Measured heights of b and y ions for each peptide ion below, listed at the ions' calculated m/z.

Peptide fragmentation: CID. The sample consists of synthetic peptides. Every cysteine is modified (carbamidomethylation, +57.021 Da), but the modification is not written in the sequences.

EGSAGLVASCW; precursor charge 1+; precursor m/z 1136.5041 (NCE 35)
365.128	15	y2
402.162	3	b5
452.160	12	y3
515.246	10	b6
523.197	18	y4
614.314	59	b7
622.265	55	y5
685.352	56	b8
735.349	12	y6
772.384	26	b9
792.371	30	y7
863.408	22	y8
932.414	100	b10
950.440	22	y9
1007.461	3	y10

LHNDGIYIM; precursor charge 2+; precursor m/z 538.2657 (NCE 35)
251.150	2	b2
263.142	23	y2
407.198	19	b7++
426.206	33	y3
463.740	100	b8++
480.220	3	b4
481.724	4	y8++
650.326	59	b6
813.389	81	b7
825.381	1	y7
926.473	68	b8

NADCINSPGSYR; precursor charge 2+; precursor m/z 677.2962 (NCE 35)
301.114	5	b3
338.182	10	y2
425.214	5	y3
461.145	12	b4
482.236	5	y4
527.243	4	y9++
574.229	29	b5
579.289	100	y5
584.756	22	y10++
620.275	6	y11++
666.321	45	y6
688.272	9	b6
775.304	32	b7
780.363	95	y7
893.448	25	y8
929.378	2	b9
1016.410	5	b10
1053.478	23	y9
1168.505	23	y10
1179.474	5	b11

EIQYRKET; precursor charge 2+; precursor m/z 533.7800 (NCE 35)
243.134	7	b2
249.108	3	y2
371.193	5	b3
377.203	5	y3
409.730	5	b6++
412.717	33	y6++
469.259	37	y7++
474.251	100	b7++
534.256	2	b4
690.357	5	b5
696.367	31	y5
818.452	18	b6
824.426	32	y6
947.495	2	b7

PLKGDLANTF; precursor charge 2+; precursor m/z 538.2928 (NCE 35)
166.086	20	y1
211.144	16	b2
267.134	63	y2
312.689	4	b6++
339.239	14	b3
381.177	14	y3
396.261	22	b4
405.229	8	b8++
433.224	35	y8++
452.214	6	y4
455.753	71	b9++
489.766	4	y9++
511.287	37	b5
565.298	10	y5
624.372	43	b6
695.409	73	b7
737.346	8	y7
809.452	100	b8
865.441	31	y8
910.499	22	b9
978.525	6	y9

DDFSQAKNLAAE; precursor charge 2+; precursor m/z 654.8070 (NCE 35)
219.098	14	y2
231.061	6	b2
290.135	8	y3
358.701	2	y7++
378.130	6	b3
396.680	2	b7++
403.219	4	y4
453.701	3	b8++
465.162	5	b4
466.246	4	y9++
510.243	5	b9++
517.262	7	y5
539.780	14	y10++
545.762	19	b10++
581.280	100	b11++
593.220	10	b5
597.293	15	y11++
645.357	56	y6
664.257	7	b6
716.394	13	y7
792.352	6	b7
844.452	6	y8
906.395	4	b8
931.484	8	y9
1019.479	18	b9
1078.553	3	y10
1090.516	65	b10
1161.553	13	b11

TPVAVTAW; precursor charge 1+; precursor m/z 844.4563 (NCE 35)
298.176	3	b3
369.213	10	b4
377.182	4	y3
468.282	29	b5
476.250	1	y4
547.287	6	y5
569.329	18	b6
640.366	100	b7

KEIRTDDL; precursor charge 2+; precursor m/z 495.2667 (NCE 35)
247.129	5	y2
258.145	10	b2
310.156	1	y5++
314.692	4	b5++
362.156	1	y3
366.698	4	y6++
371.229	4	b3
372.206	35	b6++
429.719	100	b7++
431.219	16	y7++
463.203	27	y4
527.330	6	b4
619.305	22	y5
628.378	61	b5
732.389	58	y6
743.405	10	b6
858.432	3	b7
861.431	84	y7

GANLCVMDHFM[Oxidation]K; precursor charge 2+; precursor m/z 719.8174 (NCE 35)
243.109	1	b3
356.193	1	b4
441.217	4	y3
499.713	2	b9++
516.224	1	b5
542.225	3	y8++
573.247	2	b10++
578.276	8	y4
598.767	5	y9++
615.292	3	b6
646.765	3	b11++
655.788	7	y10++
691.307	100	y11++
693.302	7	y5
746.332	2	b7
824.343	7	y6
861.359	2	b8
923.411	9	y7
998.418	3	b9
1083.442	10	y8
1145.487	2	b10
1196.526	2	y9
1292.522	3	b11
1310.569	2	y10

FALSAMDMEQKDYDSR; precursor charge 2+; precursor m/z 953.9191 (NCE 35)
332.197	2	b3
377.178	6	y3
419.229	5	b4
490.266	8	b5
540.241	32	y4
586.256	3	y9++
621.307	3	b6
643.770	2	y10++
655.268	29	y5
709.290	8	y11++
736.333	14	b7
744.808	13	y12++
765.834	1	b13++
783.363	26	y6
788.324	43	y13++
844.866	48	y14++
866.863	2	b15++
867.374	4	b8
880.385	11	y15++
911.422	36	y7
996.417	7	b9
1040.464	31	y8
1124.475	8	b10
1171.505	71	y9
1252.570	6	b11
1286.532	58	y10
1367.597	50	b12
1417.572	43	y11
1488.609	18	y12
1530.660	8	b13
1575.641	17	y13
1645.687	100	b14
1688.725	3	y14
1732.719	3	b15

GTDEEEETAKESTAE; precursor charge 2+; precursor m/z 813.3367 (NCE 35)
320.145	7	y3
368.180	2	y7++
407.177	7	y4
536.220	9	y5
545.730	3	b10++
547.746	2	y10++
612.267	3	y11++
653.768	100	b12++
661.231	7	b6
664.315	36	y6
676.789	5	y12++
704.292	14	b13++
735.352	17	y7
739.810	41	b14++
784.826	3	y14++
790.274	12	b7
836.400	26	y8
891.321	7	b8
962.359	19	b9
965.442	7	y9
1090.453	3	b10
1094.485	10	y10
1219.496	14	b11
1223.527	3	y11
1306.528	19	b12
1407.576	10	b13

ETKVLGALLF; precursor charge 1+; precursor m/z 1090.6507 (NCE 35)
359.193	1	b3
458.261	4	b4
571.345	11	b5
628.366	3	b6
633.397	9	y6
699.404	13	b7
732.465	5	y7
812.488	43	b8
860.560	8	y8
925.572	100	b9
961.608	11	y9

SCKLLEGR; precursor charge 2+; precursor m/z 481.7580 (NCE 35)
175.119	8	y1
232.140	23	y2
248.070	50	b2
294.179	2	y5++
358.227	38	y6++
361.183	27	y3
376.165	15	b3
394.702	6	b7++
438.242	27	y7++
474.267	77	y4
489.249	21	b4
587.351	100	y5
602.333	15	b5
715.446	65	y6
731.376	12	b6
788.397	10	b7

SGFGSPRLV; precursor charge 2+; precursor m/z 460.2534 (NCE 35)
145.061	2	b2
231.170	1	y2
292.129	29	b3
349.151	13	b4
387.271	6	y3
388.227	79	y7++
401.714	12	b8++
416.737	4	y8++
436.183	27	b5
484.324	96	y4
571.356	30	y5
628.378	100	y6
689.337	2	b7
775.446	6	y7
802.421	4	b8